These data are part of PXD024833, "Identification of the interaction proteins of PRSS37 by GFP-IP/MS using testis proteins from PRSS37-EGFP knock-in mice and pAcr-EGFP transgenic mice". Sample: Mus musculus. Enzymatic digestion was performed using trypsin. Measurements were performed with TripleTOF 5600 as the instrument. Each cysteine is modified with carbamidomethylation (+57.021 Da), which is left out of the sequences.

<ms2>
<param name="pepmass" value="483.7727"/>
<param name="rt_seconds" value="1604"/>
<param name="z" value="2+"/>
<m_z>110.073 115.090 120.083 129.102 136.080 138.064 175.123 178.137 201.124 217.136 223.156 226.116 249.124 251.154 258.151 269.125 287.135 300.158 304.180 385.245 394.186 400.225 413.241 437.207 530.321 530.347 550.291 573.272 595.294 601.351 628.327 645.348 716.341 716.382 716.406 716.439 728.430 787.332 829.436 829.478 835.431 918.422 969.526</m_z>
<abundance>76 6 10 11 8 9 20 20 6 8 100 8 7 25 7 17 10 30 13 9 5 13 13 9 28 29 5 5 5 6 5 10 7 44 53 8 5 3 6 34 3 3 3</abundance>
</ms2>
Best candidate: HIADIIER, probability 0.99
Modifications: none; Theoretical neutral mass: 965.5294 Da; Precursor mass error: +1.5 ppm; Matched intensity: 46%
Peaks accounted for:
* 110.073 = Imm-H
* 223.156 = a2
* 287.135 = y2-NH3
* 437.207 = b4
* 530.321 = y4
* 550.291 = b5
* 628.327 = y5-NH3
* 645.348 = y5
* 716.382 = y6
* 829.478 = y7